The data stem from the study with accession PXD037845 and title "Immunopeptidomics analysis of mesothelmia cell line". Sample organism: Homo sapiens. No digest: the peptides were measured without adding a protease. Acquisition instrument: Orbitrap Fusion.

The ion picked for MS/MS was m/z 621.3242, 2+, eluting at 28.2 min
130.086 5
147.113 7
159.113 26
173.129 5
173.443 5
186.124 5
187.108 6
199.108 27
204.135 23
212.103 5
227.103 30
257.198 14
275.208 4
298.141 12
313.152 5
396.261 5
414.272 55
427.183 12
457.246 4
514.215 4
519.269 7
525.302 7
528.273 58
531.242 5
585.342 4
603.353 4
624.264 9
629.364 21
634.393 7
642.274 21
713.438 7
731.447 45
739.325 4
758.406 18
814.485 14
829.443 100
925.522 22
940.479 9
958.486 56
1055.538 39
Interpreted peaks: 147.113: y1+; 204.135: y2+; 414.272: y4+; 629.364: y6+; 758.406: y7+; 829.443: y8+; 958.486: y9+; 1055.538: y10+; 528.273: y10++; 187.108: b2+; 130.086: y1-NH3+; 186.124: y2-H2O+; 396.261: y4-H2O+; 525.302: y5-NH3+; 940.479: y9-H2O+; 519.269: y10-H2O++; 159.113: a2+; 199.108: int PE-CO; 227.103: int PE; 298.141: int PEA; 313.152: int SQP; 427.183: int PEAE; 514.215: int PEAES; 642.274: int PEAESQ
First choice: SVPEAESQPIGK (confidence 0.99)
Modified residues: none
Formula: C53H88N14O20
Precursor mass error: +3.2 ppm
Backbone bonds with an ion: 8 of 11
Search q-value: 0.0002
Neutral mass: 1240.634 Da
Residues the ladder does not order: S1-V2, S7-Q8, P9-I10